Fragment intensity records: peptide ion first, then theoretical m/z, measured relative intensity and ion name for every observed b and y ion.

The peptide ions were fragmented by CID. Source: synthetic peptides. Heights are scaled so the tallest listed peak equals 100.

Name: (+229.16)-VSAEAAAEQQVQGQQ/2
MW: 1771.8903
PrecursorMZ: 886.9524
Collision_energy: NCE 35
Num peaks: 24
329.2386 9 b1+
332.1565 8 y3+
416.2707 5 b2+
460.2150 24 y4+
487.3078 8 b3+
559.2834 14 y5+
616.3503 24 b4+
687.3420 57 y6+
758.4246 77 b6+
815.4006 42 y7+
829.4617 81 b7+
944.4432 36 y8+
958.5043 82 b8+
1015.4803 33 y9+
1086.5629 69 b9+
1157.5546 12 y11+
1214.6215 45 b10+
1286.5972 6 y12+
1313.6898 100 b11+
1357.6343 2 y13+
1441.7484 42 b12+
1444.6663 9 y14+
1498.7699 10 b13+
1626.8285 1 b14+

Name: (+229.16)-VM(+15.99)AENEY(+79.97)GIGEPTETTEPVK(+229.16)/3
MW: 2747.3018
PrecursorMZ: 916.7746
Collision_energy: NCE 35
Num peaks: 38
329.2386 1 b1+
376.2757 27 y1+
401.7472 3 y5++
475.3441 3 y2+
476.2740 2 b2+
516.7924 2 y7++
547.3112 3 b3+
567.3162 2 y8++
572.3969 100 y3+
615.8426 57 y9++
676.3537 5 b4+
680.3639 12 y10++
701.4395 32 y4+
708.8746 13 y11++
765.4166 6 y12++
790.3967 5 b5+
793.9274 11 y13++
802.4872 17 y5+
903.5349 14 y6+
919.4393 1 b6+
979.9635 4 y15++
1032.5775 6 y7+
1036.9850 2 y16++
1101.5062 4 y17++
1133.6251 3 y8+
1137.0248 2 y18++
1162.4689 9 b7+
1210.5425 3 y19++
1219.4904 13 b8+
1230.6779 19 y9+
1332.5745 34 b9+
1359.7205 4 y10+
1389.5959 5 b10+
1416.7419 3 y11+
1518.6385 57 b11+
1586.8475 1 y13+
1716.7389 1 b13+
1845.7815 1 b14+

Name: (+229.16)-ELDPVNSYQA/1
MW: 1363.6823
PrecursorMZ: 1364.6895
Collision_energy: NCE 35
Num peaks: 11
472.2969 5 b2+
587.3238 100 b3+
684.3766 3 b4+
778.3730 14 y7+
783.4450 18 b5+
893.4000 3 y8+
897.4879 19 b6+
984.5200 22 b7+
1006.4840 1 y9+
1147.5833 27 b8+
1275.6418 47 b9+

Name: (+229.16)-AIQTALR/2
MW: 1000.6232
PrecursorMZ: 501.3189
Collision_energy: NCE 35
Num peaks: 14
175.1190 33 y1+
230.6475 27 y4++
288.2030 3 y2+
301.2073 23 b1+
351.2189 2 y6++
359.2401 5 y3+
414.2914 21 b2+
460.2878 10 y4+
542.3500 23 b3+
588.3464 18 y5+
643.3976 34 b4+
701.4304 37 y6+
714.4348 100 b5+
827.5188 64 b6+

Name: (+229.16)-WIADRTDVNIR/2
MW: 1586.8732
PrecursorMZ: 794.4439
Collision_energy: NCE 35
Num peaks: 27
288.2030 2 y2+
402.2459 4 y3+
416.2495 13 b1+
437.2487 5 y7++
486.7769 2 b6++
501.3144 100 y4+
529.3336 7 b2+
530.2807 4 y9++
544.2903 10 b7++
586.8228 5 y10++
593.8245 2 b8++
600.3707 6 b3+
616.3413 4 y5+
650.8460 10 b9++
707.3880 21 b10++
715.3976 91 b4+
717.3890 23 y6+
871.4988 4 b5+
873.4901 42 y7+
972.5464 4 b6+
988.5170 2 y8+
1059.5542 2 y9+
1087.5734 97 b7+
1172.6382 2 y10+
1186.6418 2 b8+
1300.6847 5 b9+
1413.7688 13 b10+

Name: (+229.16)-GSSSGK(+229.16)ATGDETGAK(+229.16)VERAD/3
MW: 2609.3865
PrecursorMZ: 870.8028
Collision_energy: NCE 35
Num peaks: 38
361.1830 3 y3+
461.2557 1 b3+
517.3057 2 b7++
537.8089 1 y8++
567.8296 2 b8++
588.3327 8 y9++
589.2940 2 y5+
596.3403 1 b9++
605.3092 2 b5+
652.8540 26 y10++
653.8538 31 b10++
710.3675 1 y11++
718.3751 5 b11++
738.8782 2 y12++
768.8989 2 b12++
789.4020 3 y13++
797.4097 5 b13++
824.9206 2 y14++
832.9282 100 b14++
946.5519 1 y6+
962.5671 1 b6+
1003.5496 1 y15++
1011.5572 3 b15++
1017.5891 1 y7+
1032.0603 1 y16++
1033.6042 1 b7+
1061.0914 2 b16++
1074.6105 2 y8+
1075.5763 3 y17++
1119.0923 2 y18++
1125.6127 7 b17++
1134.6519 2 b8+
1162.6084 3 y19++
1175.6582 3 y9+
1191.6733 4 b9+
1304.7008 9 y10+
1306.7003 14 b10+
1435.7429 1 b11+

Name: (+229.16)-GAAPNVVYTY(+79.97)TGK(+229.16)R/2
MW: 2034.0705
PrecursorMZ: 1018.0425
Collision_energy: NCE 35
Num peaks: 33
287.1917 7 b1+
358.2288 48 b2+
429.2659 100 b3+
526.3187 2 b4+
532.3768 8 y2+
589.3983 16 y3+
599.2969 2 y7++
640.3616 34 b5+
648.8312 4 y8++
690.4460 18 y4+
698.3654 3 y9++
739.4300 61 b6+
755.3868 19 y10++
803.9132 64 y11++
838.4984 88 b7+
839.4318 72 y12++
874.9503 9 y13++
930.9867 46 b13++
933.4756 22 y5+
1001.5618 63 b8+
1034.5233 26 y6+
1102.6094 17 b9+
1197.5867 66 y7+
1296.6550 46 y8+
1345.6390 6 b10+
1395.7235 12 y9+
1446.6868 4 b11+
1503.7083 3 b12+
1509.7664 40 y10+
1606.8192 67 y11+
1677.8563 10 y12+
1748.8934 4 y13+
1860.9661 9 b13+

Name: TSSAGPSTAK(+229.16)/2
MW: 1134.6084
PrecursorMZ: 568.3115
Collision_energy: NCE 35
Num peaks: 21
189.0870 2 b2+
276.1190 2 b3+
347.1561 7 b4+
366.7263 32 y5++
376.2757 44 y1+
395.2370 25 y6++
404.1776 17 b5+
430.7556 23 y7++
447.3128 67 y2+
474.2716 62 y8++
501.2303 3 b6+
517.7876 7 y9++
548.3605 25 y3+
588.2624 3 b7+
635.3926 9 y4+
689.3101 12 b8+
732.4453 100 y5+
760.3472 11 b9+
789.4668 68 y6+
860.5039 11 y7+
947.5359 3 y8+

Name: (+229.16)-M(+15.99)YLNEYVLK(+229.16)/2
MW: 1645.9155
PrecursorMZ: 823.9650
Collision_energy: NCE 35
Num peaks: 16
376.2757 94 y1+
377.2056 32 b1+
489.3598 100 y2+
540.2689 20 b2+
588.4282 60 y3+
653.3530 29 b3+
751.4915 94 y4+
767.3959 14 b4+
880.5341 40 y5+
896.4385 46 b5+
994.5771 94 y6+
1059.5018 29 b6+
1107.6611 52 y7+
1158.5703 52 b7+
1270.7245 77 y8+
1271.6543 83 b8+

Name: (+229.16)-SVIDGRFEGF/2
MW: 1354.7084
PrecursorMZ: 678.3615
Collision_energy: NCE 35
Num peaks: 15
317.2022 6 b1+
416.2707 8 b2+
429.2558 10 b6++
499.2187 1 y4+
502.7899 5 b7++
529.3547 9 b3+
567.3113 41 b8++
595.8220 13 b9++
644.3817 100 b4+
655.3198 3 y5+
701.4031 2 b5+
712.3413 100 y6+
827.3682 4 y7+
940.4523 8 y8+
1039.5208 6 y9+

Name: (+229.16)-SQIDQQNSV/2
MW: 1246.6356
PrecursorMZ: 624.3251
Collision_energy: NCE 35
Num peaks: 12
205.1183 7 y2+
319.1612 21 y3+
445.2608 21 b2+
447.2198 21 y4+
558.3448 100 b3+
575.2784 21 y5+
673.3718 57 b4+
690.3053 50 y6+
801.4304 64 b5+
803.3893 14 y7+
929.4890 71 b6+
1043.5319 43 b7+

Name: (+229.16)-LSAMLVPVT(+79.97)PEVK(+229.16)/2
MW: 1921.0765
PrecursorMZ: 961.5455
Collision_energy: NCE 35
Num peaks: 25
343.2543 6 b1+
376.2757 11 y1+
430.2863 2 b2+
475.3441 6 y2+
491.2646 2 y6++
501.3234 7 b3+
604.3867 3 y3+
632.3639 10 b4+
645.8672 1 y9++
701.4395 80 y4+
745.4479 29 b5+
746.9060 8 y11++
844.5164 100 b6+
882.4535 1 y5+
941.5692 3 b7+
981.5219 13 y6+
1040.6376 4 b8+
1078.5747 31 y7+
1177.6431 5 y8+
1290.7272 2 y9+
1318.7043 1 b10+
1421.7677 3 y10+
1447.7469 2 b11+
1546.8153 3 b12+
1579.8368 1 y12+